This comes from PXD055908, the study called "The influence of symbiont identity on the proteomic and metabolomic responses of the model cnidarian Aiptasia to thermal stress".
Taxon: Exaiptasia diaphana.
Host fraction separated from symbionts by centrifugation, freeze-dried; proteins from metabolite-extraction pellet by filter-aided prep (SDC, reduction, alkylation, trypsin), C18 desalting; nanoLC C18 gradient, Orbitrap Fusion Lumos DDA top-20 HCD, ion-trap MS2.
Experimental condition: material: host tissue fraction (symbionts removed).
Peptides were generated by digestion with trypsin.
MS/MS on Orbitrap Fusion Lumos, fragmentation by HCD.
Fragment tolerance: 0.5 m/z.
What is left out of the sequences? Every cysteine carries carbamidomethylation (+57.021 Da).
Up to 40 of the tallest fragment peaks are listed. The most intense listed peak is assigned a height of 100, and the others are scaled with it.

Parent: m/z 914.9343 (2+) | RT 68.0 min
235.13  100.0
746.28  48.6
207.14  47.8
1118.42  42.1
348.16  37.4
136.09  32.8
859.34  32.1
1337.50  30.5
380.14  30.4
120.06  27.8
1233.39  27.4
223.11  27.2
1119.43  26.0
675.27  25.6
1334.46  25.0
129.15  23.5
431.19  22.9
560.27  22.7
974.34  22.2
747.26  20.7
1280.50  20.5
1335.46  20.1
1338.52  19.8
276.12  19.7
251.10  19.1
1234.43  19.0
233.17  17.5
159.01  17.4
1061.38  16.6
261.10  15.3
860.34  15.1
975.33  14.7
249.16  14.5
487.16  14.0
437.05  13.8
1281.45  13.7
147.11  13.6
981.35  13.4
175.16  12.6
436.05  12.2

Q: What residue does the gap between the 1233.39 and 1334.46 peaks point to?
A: The match is threonine (T): gap 101.07, residue mass 101.05.

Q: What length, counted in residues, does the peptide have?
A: Peptide length = 17 residues.

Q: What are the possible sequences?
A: AYIFTDGSDIADENGLK
How sure: very high
Runners-up: none

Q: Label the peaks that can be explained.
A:
Imm-F 120.06
Imm-Y 136.09
y1 147.11
a2 207.14
b2 235.13
b3 348.16
y4 431.19
y5 560.27
y6 675.27
y7 746.28
y7 M+1 747.26
y8 859.34
y8 M+1 860.34
y9 974.34
y9 M+1 975.33
y10 1061.38
y11 1118.42
y11 M+1 1119.43
y12 1233.39
y12 M+1 1234.43
y13 1334.46
y13 M+1 1335.46

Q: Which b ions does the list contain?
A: b2 and b3.

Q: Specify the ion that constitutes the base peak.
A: m/z 235.13 represents b2, namely the first 2 residues (AY), charge 1+.